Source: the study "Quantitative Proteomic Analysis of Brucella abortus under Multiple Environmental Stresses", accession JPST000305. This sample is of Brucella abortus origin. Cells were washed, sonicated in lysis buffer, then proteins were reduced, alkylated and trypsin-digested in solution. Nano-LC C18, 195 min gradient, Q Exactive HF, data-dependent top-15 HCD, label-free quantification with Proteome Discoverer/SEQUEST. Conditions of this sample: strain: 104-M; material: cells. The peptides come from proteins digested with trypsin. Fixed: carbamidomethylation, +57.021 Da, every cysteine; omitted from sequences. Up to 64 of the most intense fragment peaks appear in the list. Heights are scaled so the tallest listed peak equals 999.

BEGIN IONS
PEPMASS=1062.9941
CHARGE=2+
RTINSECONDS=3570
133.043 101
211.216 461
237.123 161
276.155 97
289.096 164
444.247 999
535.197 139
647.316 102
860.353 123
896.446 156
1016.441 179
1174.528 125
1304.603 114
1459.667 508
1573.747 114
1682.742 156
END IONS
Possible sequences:
#1 TYCGAIGVEFMHISDPAEK, probability 0.60
Observed mass: 2123.974 Da
Marked peaks: 133.043 -> imm. C(cam), 237.123 -> a2, 276.155 -> y2, 289.096 -> internal CGA, 444.247 -> y4, 535.197 -> b5-H2O, 896.446 -> y8, 1459.667 -> y13